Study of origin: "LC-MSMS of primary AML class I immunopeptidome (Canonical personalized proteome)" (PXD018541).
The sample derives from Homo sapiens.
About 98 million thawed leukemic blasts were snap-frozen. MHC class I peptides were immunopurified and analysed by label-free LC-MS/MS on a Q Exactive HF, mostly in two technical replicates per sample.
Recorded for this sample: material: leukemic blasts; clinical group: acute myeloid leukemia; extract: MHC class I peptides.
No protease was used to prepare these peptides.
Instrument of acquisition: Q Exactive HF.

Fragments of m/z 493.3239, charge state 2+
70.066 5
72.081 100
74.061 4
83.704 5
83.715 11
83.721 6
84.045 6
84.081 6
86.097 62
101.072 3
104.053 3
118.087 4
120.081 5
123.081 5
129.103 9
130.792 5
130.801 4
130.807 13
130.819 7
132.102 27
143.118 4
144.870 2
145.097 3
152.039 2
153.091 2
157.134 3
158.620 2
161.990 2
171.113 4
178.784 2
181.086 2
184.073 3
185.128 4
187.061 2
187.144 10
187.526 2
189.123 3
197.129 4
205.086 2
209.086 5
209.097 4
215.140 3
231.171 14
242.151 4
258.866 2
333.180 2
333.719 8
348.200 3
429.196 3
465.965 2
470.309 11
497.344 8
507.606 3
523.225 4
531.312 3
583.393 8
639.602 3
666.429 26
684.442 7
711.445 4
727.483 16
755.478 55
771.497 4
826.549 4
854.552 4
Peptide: RSIILTAVL 95%
Modifications: none | Elemental formula: C45H84N12O12 | Calculated mass: 984.6332 Da | Explained intensity: 66% | Cleavages seen: 5 of 8 | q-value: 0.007 | Measured neutral mass: 984.633 Da | Order taken from the database: R1-I4
Assigned peaks: immonium V = 72.081, immonium T = 74.061, immonium L/I = 86.097, y1 = 132.102, int(AV-CO) = 143.118, int(AV) = 171.113, int(LT-CO) = 187.144, int(LT-H2O) = 197.129, int(LT) = 215.140, y2 = 231.171, b6-H2O^2 = 333.719, b4 = 470.309, b5 = 583.393, b6-H2O = 666.429, b6 = 684.442, a7 = 727.483, b7 = 755.478, a8 = 826.549, b8 = 854.552